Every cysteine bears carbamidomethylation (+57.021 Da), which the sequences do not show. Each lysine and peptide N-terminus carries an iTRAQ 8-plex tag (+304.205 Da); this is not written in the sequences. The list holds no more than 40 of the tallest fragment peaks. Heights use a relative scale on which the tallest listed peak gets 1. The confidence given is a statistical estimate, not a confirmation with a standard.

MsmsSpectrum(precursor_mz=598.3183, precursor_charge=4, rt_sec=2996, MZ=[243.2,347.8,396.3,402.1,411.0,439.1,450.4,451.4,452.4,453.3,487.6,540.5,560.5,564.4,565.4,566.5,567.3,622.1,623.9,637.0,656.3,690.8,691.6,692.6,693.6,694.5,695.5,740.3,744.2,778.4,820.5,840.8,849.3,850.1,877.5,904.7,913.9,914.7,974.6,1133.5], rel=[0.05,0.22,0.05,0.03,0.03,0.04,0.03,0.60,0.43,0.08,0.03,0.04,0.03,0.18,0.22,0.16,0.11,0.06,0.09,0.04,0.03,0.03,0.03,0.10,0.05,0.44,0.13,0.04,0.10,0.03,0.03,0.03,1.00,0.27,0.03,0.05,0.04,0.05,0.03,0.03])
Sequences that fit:
#1 M[Oxidation]IEPIDEYCVQQLK (99%)
Chemical formula: C91[13C]14H172N24[15N]2O32S2 | Matched intensity: 63% | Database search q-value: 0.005 | Measured neutral mass: 2389.244 Da | Termini: one end was not made by the enzyme | Residues the ladder does not order: M1-I2, P4-I5, D6-E7, C9-V10
Annotation: 347.8 [b3(2+)]; 411.0 [y4(2+)]; 451.4 [y1]; 540.5 [y6(2+)]; 564.4 [y2]; 565.4 [b2]; 622.1 [y7(2+)]; 692.6 [y3]; 693.6 [y3 M+1]; 694.5 [b3]; 695.5 [b3 M+1]; 744.2 [y9(2+)]; 820.5 [y4]; 849.3 [y11(2+)]

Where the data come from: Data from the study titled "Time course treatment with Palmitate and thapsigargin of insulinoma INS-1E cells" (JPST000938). The sample under study is from Rattus rattus. Conditions of this sample: material: INS-1E insulinoma cells; strain: INS-1E. Digestion enzyme: trypsin. The mass spectrometer used was LTQ Orbitrap Velos, with CID as the fragmentation method. Fragment masses are of low resolution, good to about 0.5 m/z.